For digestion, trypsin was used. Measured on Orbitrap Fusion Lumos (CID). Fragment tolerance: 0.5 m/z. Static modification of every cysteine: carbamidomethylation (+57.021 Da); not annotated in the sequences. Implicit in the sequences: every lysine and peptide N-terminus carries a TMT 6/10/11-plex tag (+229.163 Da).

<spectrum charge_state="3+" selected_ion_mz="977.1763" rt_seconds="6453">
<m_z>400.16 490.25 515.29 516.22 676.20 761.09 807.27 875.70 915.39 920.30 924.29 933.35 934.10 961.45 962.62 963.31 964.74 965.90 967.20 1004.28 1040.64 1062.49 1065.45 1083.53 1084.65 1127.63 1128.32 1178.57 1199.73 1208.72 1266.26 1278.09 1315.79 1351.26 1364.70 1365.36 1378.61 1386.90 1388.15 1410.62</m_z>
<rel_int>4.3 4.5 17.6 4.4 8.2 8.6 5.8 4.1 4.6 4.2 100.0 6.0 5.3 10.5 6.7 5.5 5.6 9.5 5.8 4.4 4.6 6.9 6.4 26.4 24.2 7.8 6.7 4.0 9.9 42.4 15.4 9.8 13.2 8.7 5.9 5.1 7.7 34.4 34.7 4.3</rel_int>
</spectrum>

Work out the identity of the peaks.
| m/z | ion |
|---|---|
| 490.25 | y2 +NK |
| 676.20 | y3 +W |
| 807.27 | y4 +M |
| 1083.53 | y6 +YL |
| 1004.28 | y15 2+ |
| 1128.32 | y17 2+ +FT |
| 400.16 | b2 +AV |
| 515.29 | b3 +D |
| 1065.45 | b8 |
| 1178.57 | b9 +L |
| 1364.70 | b11 +SV |
| 761.09 | b12 2+ +R |
| 924.29 | b15 2+ +PND |
| 1062.49 | b17 2+ +YL |
| 1127.63 | b18 2+ +M |
| 1278.09 | b20 2+ +WN |
| 516.22 | b3 M+1 |

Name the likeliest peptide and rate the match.
AVDCFTAALSVRPNDYLMWNK
Probability correct: 0.99

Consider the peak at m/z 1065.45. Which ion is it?
m/z 1065.45, ion b8, the first 8 residues (AVDCFTAA), charge 1+.

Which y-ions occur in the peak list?
y2, y3, y4, y6, y15 and y17.

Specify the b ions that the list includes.
b2, b3, b8, b9, b11, b12, b15, b17, b18 and b20.

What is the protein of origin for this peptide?
Peroxisomal targeting signal 1 receptor (Pex5, O09012), residues 507 to 527.